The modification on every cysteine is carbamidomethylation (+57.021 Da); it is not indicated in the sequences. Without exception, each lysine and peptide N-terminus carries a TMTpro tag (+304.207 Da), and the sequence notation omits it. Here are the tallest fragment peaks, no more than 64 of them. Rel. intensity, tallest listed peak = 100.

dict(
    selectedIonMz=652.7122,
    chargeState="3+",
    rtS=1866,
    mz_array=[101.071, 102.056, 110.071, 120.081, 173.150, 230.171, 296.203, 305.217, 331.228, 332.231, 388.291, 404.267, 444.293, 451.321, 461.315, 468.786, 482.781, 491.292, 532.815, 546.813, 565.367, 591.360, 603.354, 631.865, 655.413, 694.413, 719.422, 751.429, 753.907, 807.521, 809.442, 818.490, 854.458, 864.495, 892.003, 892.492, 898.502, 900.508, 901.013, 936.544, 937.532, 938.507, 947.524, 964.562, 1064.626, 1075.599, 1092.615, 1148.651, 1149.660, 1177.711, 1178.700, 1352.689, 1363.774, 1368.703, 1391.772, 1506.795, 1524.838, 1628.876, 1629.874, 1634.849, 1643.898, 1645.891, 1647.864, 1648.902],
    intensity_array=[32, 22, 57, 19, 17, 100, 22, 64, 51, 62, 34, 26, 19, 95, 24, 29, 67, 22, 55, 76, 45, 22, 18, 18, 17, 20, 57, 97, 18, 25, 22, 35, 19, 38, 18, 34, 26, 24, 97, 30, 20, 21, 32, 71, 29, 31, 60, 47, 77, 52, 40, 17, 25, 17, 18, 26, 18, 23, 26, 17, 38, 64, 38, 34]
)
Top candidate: RFQVEQIGENK
Assignment confidence: 99%
Modifications: only the fixed ones
Formula: C74[13C]14H144N20[15N]4O25
Monoisotopic mass: 1955.1086 Da
Error: +3.2 ppm
Intensity explained: 40%
Backbone bonds with an ion: 7 of 10
Residues the ladder does not order: F2-E5
Peak identities: 101.071 (immonium Q), 102.056 (immonium E), 120.081 (immonium F), 305.217 (tag ion), 451.321 (y1), 461.315 (b1), 482.781 (b5++), 546.813 (b6++), 565.367 (y2), 591.360 (b2-NH3), 603.354 (b7++), 631.865 (b8++), 694.413 (y3), 719.422 (b3-NH3), 751.429 (y4), 818.490 (b4-NH3), 947.524 (b5-NH3), 964.562 (b5), 1064.626 (a6), 1075.599 (b6-NH3), 1092.615 (b6), 1363.774 (a9), 1391.772 (b9)

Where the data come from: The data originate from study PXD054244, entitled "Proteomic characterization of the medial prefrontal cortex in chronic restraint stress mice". Source organism: Mus musculus. Sample details: material: medial prefrontal cortex. Protease for the digest: trypsin. For these measurements the instrument was Orbitrap Fusion Lumos.